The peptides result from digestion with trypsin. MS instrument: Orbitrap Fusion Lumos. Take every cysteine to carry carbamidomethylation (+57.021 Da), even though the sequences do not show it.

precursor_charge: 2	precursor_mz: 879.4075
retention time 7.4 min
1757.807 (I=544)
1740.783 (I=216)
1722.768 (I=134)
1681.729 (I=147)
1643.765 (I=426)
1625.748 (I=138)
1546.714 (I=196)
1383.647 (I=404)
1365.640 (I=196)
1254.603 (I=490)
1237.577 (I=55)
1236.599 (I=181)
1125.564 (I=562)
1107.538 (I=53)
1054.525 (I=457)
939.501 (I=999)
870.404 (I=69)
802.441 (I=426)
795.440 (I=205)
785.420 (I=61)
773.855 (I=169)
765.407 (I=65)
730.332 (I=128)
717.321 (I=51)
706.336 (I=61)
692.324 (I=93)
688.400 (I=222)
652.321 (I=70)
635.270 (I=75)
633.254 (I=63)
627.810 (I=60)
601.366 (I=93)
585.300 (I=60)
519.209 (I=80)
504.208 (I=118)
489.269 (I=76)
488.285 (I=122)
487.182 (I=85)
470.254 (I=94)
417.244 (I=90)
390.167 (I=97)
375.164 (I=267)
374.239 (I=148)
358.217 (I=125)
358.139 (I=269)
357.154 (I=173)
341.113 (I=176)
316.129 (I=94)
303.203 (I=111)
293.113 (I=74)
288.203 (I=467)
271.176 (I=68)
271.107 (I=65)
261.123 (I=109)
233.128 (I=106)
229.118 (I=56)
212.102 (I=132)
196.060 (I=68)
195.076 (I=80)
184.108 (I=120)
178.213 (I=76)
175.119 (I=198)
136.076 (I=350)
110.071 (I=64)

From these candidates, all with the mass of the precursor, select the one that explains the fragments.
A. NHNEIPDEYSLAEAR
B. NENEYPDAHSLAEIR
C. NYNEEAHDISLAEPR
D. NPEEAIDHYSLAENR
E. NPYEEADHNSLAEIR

Answer: E (NPYEEADHNSLAEIR).

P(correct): 0.99
Fragment annotation:
110.071  immonium H
136.076  immonium Y
175.119  y1
184.108  a2
195.076  b2-17
212.102  b2
233.128  internal PY-28
261.123  internal PY
271.176  y2-17
288.203  y2
293.113  internal YE
357.154  b3-18
358.139  b3-17
375.164  b3
390.167  internal PYE
417.244  y3
470.254  y8(2+)
487.182  b4-17
488.285  y4
504.208  b4
519.209  internal PYEE
601.366  y5
627.810  y11(2+)
633.254  b5
688.400  y6
692.324  y12(2+)
773.855  y13(2+)
785.420  y7-17
802.441  y7
870.404  precursor-18(2+)
939.501  y8
1054.525  y9
1125.564  y10
1236.599  y11-18
1237.577  y11-17
1254.603  y11
1365.640  y12-18
1383.647  y12
1546.714  y13
1625.748  y14-18
1643.765  y14
1757.807  precursor